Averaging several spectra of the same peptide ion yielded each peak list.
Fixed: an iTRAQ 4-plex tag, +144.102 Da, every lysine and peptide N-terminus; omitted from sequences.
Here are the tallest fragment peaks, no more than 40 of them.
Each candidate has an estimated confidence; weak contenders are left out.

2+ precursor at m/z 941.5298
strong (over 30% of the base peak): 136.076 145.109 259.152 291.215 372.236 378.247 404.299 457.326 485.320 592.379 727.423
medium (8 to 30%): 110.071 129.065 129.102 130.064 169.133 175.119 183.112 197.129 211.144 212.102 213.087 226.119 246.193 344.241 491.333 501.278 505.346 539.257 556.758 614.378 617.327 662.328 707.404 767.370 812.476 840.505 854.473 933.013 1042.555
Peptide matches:
#1 NLIQNISTFDSTLK: 0.99
Modified residues: only the fixed ones | Molecular formula: C78[13C]6H140N20[15N]2O26 | Share of listed intensity explained: 62% | Stretches of unproven order: Q4-N5, S7-T8
Interpreted peaks:
* 291.215 = y1 +K
* 404.299 = y2 +L
* 505.346 = y3 +T
* 592.379 = y4 +S
* 707.404 = y5 +D
* 854.473 = y6 +F
* 1042.555 = y8 +ST
* 259.152 = b1 +N
* 372.236 = b2 +L
* 485.320 = b3 +I
* 727.423 = b5 +QN
* 840.505 = b6 +I
* 344.241 = a2
* 457.326 = a3
* 933.013 = p-NH3++
* 145.109 = tag ion

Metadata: Organism: Plasmodium falciparum. Fragmentation mode: HCD.